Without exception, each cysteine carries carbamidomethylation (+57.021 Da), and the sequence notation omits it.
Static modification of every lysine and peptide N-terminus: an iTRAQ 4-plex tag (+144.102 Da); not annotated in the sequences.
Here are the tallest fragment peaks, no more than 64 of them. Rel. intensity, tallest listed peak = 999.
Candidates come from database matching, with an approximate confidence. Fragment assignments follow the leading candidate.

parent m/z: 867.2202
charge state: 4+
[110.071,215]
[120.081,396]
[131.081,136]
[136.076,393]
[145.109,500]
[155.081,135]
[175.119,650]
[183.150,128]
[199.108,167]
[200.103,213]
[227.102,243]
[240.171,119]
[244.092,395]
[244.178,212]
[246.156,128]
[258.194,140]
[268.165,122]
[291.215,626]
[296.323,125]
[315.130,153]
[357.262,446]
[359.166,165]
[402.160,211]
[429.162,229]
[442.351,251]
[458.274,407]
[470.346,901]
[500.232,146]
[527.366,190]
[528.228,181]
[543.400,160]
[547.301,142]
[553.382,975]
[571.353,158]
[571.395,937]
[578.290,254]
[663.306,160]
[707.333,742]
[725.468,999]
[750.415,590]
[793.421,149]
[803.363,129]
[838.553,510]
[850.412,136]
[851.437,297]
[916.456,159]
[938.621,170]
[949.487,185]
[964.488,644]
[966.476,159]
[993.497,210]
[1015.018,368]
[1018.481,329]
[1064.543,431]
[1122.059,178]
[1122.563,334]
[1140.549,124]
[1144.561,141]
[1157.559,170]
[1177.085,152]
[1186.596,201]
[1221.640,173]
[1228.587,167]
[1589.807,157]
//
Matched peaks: 145.11 is tag ion | 155.08 is int PG | 175.12 is y1 | 199.11 is int TP | 200.10 is int AQ | 227.10 is int PE | 244.09 is int QD | 244.18 is b1 | 268.17 is int PGL | 315.13 is int AQD | 357.26 is b2 | 359.17 is y3-NH3 | 402.16 is int SAQD | 429.16 is int PESD | 442.35 is a3 | 470.35 is b3 | 528.23 is int PESDV | 543.40 is a4 | 553.38 is b4-H2O | 571.40 is b4 | 578.29 is y5 | 707.33 is y6 | 725.47 is b6 | 750.42 is y13++ | 838.55 is b7 | 851.44 is y15++ | 964.49 is y17++ | 1015.02 is y18++ | 1018.48 is y9 | 1064.54 is y19++ | 1122.06 is y20++ | 1122.56 is y20++ isotope | 1157.56 is y10-NH3 | 1177.09 is y21-H2O++
Peptide call: VLLTPGLVSAQDVTPESDVLIRPVDETTNSR
ID confidence: high
Mods: only the fixed ones; Theoretical neutral mass: 3464.8484 Da; Share of listed intensity explained: 69%; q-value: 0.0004; Protein match: Sperm equatorial segment protein 1 (Spesp1, Q9D5A0); Residues: 75-105; Organism: Mus musculus; Measured neutral mass: 3464.852 Da; Order taken from the database: P5-G6, V8-Q11, P15-E16, S17-D18, V19-R22, P23-D25, T27-S30

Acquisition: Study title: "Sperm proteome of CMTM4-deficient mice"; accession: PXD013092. Origin (species): Mus musculus. Sample conditions: material: sperm; itraq mix: Cmtm4 knockout and wild type. The sample was digested using trypsin. Spectrometer: Q Exactive.